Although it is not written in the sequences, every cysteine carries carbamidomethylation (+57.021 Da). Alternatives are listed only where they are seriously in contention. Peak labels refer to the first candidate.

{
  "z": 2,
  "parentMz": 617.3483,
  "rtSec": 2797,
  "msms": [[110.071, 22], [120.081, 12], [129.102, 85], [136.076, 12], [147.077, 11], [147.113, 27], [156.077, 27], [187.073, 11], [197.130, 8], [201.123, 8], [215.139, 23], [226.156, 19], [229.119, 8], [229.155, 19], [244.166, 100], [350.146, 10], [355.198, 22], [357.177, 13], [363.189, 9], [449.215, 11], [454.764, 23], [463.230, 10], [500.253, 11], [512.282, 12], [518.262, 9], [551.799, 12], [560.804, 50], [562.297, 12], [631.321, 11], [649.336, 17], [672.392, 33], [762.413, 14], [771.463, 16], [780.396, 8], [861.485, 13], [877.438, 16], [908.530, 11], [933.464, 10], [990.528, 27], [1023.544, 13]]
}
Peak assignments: 147.11 [y1 +K] | 244.17 [y2 +P] | 672.39 [y6] | 771.46 [y7 +V] | 908.53 [y8 +H] | 454.76 [y8++] | 1023.54 [y9 +D] | 512.28 [y9++] | 560.80 [y10++ +P] | 463.23 [b4] | 562.30 [b5 +V] | 649.34 [b6 +S] | 762.41 [b7 +I] | 861.49 [b8 +V] | 990.53 [b9 +E] | 129.10 [y1-H2O] | 226.16 [y2-H2O] | 355.20 [y3-H2O] | 551.80 [y10-H2O++] | 631.32 [b6-H2O] | 201.12 [SI internal] | 229.12 [VE internal] | 350.15 [PDH internal] | 449.22 [PDHV internal] | 110.07 [immonium H]
Sequences that fit: {"LPDHVSIVEPK": 0.99}
PTMs: none
Mass error: +4.5 ppm
Share of listed intensity explained: 75%
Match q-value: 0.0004
Protein: DNA-(apurinic or apyrimidinic site) lyase (rps3, Q7ZVD9)
Residues: 204-214
Taxon: Danio rerio
Precursor neutral mass: 1232.682 Da
Specificity: one end was not made by the enzyme

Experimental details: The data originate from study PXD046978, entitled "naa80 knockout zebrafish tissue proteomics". Taxon: Danio rerio. Sample conditions: material: gut; genotype: wild type. The protein sample was treated with trypsin for digestion. Note that the data were acquired on Orbitrap Exploris 480 with HCD fragmentation.